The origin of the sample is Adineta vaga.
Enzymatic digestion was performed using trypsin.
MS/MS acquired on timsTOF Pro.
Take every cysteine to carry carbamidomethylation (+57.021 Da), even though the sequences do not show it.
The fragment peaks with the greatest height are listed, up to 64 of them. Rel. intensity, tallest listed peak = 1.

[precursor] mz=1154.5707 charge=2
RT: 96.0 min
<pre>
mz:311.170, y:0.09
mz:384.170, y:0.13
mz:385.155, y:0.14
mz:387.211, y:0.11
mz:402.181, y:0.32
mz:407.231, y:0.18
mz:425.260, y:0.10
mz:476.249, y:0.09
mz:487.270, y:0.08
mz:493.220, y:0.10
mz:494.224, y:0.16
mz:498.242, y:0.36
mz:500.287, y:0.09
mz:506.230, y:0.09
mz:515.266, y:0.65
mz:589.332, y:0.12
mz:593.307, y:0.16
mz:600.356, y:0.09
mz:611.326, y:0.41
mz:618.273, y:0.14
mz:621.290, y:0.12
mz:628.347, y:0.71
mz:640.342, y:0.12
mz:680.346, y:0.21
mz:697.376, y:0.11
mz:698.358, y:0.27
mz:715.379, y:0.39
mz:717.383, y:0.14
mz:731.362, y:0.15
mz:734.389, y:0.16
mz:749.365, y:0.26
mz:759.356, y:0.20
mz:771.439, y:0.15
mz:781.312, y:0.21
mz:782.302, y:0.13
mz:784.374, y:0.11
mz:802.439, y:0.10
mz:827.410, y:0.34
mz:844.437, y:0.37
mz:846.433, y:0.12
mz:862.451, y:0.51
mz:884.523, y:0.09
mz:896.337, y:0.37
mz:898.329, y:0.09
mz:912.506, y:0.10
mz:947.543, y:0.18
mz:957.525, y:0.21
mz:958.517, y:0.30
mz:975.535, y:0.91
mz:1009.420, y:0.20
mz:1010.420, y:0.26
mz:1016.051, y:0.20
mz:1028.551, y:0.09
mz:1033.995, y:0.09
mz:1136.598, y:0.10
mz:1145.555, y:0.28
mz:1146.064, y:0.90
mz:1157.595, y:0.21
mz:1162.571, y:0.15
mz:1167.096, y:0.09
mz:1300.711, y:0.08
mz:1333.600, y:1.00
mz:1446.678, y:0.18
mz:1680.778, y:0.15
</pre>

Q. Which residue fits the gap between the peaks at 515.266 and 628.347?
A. It works out to 113.081, which fits leucine or isoleucine (L/I) (residue mass 113.084).

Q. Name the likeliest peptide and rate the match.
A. QLCIISFLPNILDCQSACR
Estimated probability: 99%

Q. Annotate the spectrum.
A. 1333.60 y11 | 975.54 b8 | 1146.06 prec-NH3++ | 628.35 b5 | 515.27 b4 | 862.45 b7 | 611.33 b5-NH3 | 715.38 b6 | 844.44 b7-H2O | 896.34 y7 | 498.24 b4-NH3 | 402.18 b3 | 1145.56 prec-H2O++ | 698.36 b6-NH3 | 957.53 b8-H2O | 781.31 y6 | 1009.42 y8 | 947.54 a8 | 1446.68 y12 | 1680.78 y14 | 385.16 b3-NH3 | 384.17 b3-H2O | 697.38 b6-H2O | 493.22 y4 | 500.29 internal LCII | 1034.00 y17++ | 600.36 a5 | 487.27 a4

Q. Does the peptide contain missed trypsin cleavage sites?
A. No, none.

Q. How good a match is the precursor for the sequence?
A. m/z calculated: 1154.5660. Resulting error: +4.1 ppm.

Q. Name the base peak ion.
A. That peak, m/z 1333.600, is y11: the last 11 residues (PNILDCQSACR), charge 1+.

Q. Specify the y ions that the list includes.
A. y4, y6, y7, y8, y11, y12, y14 and y17.